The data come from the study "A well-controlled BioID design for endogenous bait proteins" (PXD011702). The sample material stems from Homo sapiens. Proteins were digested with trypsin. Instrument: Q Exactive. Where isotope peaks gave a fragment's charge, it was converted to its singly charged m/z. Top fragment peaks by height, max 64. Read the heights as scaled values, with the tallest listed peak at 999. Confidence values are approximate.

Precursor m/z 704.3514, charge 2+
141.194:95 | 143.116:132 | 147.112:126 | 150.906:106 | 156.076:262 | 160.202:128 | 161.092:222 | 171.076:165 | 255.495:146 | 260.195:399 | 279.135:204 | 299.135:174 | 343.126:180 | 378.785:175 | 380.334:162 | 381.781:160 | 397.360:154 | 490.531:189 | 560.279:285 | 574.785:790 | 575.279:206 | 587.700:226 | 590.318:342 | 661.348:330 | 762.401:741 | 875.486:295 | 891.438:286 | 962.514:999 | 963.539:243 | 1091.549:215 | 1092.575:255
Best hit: STQESLTAGGTDLK, 99%
PTMs: none; Elemental formula: C57H98N16O25; Calculated monoisotopic mass: 1406.6889 Da; Cleavages seen: 8 of 13; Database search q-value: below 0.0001; Protein's organism: Homo sapiens; Precursor neutral mass: 1406.688 Da; Order not fixed by the main ion series: S1-Q3, G9-D12
Peak assignments: y1 (147.112), a2 (161.092), b2-H2O (171.076), y2 (260.195), b3-H2O (299.135), y6 (590.318), y7 (661.348), y8 (762.401), y9 (875.486), y10 (962.514), y11 (1091.549)